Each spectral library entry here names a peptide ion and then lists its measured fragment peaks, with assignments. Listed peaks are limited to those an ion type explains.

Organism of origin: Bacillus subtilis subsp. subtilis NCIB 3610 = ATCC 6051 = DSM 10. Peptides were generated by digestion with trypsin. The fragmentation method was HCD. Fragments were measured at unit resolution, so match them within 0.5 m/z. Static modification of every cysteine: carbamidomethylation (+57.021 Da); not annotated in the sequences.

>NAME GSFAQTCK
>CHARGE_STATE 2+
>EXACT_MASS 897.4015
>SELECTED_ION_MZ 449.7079
m/z|norm. int.|ion
274.09|33|b3-H2O
292.20|12|b3
307.07|27|y2
345.10|2|b4-H2O
363.14|6|b4
377.72|18|y6 2+
390.11|8|y3-H2O
408.17|48|y3
409.04|5|y3 13C
440.91|12|precursor-H2O 2+
518.14|20|y4-H2O
519.07|27|y4-NH3
519.98|6|y4-NH3 13C
536.17|43|y4
537.15|8|y4 13C
590.16|7|y5-NH3
607.17|100|y5
608.22|20|y5 13C
736.26|3|y6-H2O
754.25|33|y6
755.32|9|y6 13C
Posterior probability: 0.99

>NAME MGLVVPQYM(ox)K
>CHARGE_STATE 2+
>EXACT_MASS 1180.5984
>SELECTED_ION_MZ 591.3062
m/z|norm. int.|ion
274.10|6|a3
294.11|10|y2
302.17|77|b3
341.63|11|y5 2+
373.17|30|a4
401.14|28|b4
457.15|21|y3
472.20|11|a5
500.14|5|b5
568.15|4|y4-NH3
585.18|5|y4
682.25|100|y5
683.17|25|y5 13C
781.33|41|y6
782.35|8|y6 13C
880.34|15|y7
881.44|6|y7 13C
1050.49|8|y9
1051.51|4|y9 13C
Posterior probability: 0.99

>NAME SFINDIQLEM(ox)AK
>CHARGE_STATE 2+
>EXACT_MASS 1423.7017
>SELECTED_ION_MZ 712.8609
m/z|norm. int.|ion
207.07|100|a2
217.05|29|b2-H2O
235.11|74|b2
320.15|31|a3
365.16|21|y3
444.23|23|b4-H2O
494.19|26|y4
607.26|26|y5
735.30|47|y6
848.27|31|y7
963.41|21|y8
1077.42|33|y9
Posterior probability: 0.99

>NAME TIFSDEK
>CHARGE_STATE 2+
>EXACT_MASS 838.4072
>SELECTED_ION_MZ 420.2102
m/z|norm. int.|ion
215.13|21|b2
258.12|34|y2-H2O
276.16|31|y2
362.22|8|b3
391.17|16|y3
392.18|6|y3 13C
460.21|9|y4-H2O
478.13|25|y4
608.21|7|y5-NH3
625.22|100|y5
626.27|16|y5 13C
665.26|6|a6
Posterior probability: 0.95